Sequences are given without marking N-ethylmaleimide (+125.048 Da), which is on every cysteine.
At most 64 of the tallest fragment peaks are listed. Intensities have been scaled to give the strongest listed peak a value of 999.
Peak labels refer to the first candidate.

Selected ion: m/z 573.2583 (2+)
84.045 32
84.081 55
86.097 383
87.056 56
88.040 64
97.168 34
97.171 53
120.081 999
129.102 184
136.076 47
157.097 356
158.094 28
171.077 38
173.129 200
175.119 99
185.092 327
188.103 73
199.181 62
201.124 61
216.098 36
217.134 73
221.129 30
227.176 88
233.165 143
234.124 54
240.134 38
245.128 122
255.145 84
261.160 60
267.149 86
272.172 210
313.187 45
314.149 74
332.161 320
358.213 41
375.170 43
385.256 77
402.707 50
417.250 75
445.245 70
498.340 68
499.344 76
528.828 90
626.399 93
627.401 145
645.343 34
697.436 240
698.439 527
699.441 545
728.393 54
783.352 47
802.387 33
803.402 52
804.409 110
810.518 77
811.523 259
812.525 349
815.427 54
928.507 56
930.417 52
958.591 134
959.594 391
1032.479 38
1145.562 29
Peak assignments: 375.170 (y2); 783.352 (y5); 930.417 (y6); 216.098 (b2); 129.102 (y1-H2O); 87.056 (a1); 188.103 (a2); 84.081 (imm(K-NH3)); 120.081 (imm(F))
Sequences that fit:
- NTFNFFCK (prob. 0.90)
Modified residues: only the fixed ones
Chemical formula: C54H72N12O14S
Calculated mass: 1144.5012 Da
Precursor mass error: +0.8 ppm
Share of listed intensity explained: 18%
Bonds covered: 3 of 7
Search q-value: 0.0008
Protein's organism: Drosophila melanogaster
Residues whose order the peaks leave open: N1-T2, N4-F6, C7-K8

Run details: Source species: Drosophila melanogaster. The sample: strain: S2R+; material: cells; genotype: control knockdown (lacZ dsRNA). Digestion protease: trypsin. Fragment spectra were generated by HCD and measured on Q Exactive Plus.